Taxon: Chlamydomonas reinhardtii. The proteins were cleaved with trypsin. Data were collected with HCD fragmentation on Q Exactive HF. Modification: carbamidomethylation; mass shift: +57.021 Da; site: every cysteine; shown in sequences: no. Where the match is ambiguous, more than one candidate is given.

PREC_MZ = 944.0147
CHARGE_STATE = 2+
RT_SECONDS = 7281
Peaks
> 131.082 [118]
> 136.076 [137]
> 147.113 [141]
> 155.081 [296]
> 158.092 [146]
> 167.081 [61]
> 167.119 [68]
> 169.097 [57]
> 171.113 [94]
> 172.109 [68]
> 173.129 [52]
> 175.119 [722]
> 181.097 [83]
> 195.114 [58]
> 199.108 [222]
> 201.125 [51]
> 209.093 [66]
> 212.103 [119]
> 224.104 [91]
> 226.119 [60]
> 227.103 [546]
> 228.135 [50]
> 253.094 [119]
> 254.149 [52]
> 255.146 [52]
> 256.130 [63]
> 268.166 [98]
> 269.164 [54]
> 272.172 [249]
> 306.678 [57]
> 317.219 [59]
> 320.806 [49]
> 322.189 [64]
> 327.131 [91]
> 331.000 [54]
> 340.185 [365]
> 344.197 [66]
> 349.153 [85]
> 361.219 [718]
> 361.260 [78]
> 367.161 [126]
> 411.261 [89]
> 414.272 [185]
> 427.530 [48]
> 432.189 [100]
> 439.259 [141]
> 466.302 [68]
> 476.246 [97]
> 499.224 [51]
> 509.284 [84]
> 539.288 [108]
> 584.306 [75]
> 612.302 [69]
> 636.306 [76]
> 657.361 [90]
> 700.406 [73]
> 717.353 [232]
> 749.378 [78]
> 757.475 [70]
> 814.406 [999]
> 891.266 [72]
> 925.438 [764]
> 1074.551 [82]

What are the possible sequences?
PELVVFHDHIASQPGIK
Certainty: 0.99

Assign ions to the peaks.
147.113 [y1], 199.108 [a2], 209.093 [b2-H2O], 227.103 [b2], 268.166 [internal-PGI], 317.219 [y3], 322.189 [internal-HIA], 340.185 [b3], 411.261 [a4], 414.272 [y4], 439.259 [b4], 700.406 [y7], 814.406 [b15^2], 1074.551 [b9]

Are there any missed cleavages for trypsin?
None were missed.

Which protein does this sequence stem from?
glutathione transferase (CHLRE_17g742300v5, A0A2K3CRU8), residues 185 to 201.

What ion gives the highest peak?
Assignment for m/z 814.406: b15^2, i.e. the first 15 residues (PELVVFHDHIASQPG), charge 2+.

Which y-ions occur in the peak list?
y1, y3, y4 and y7.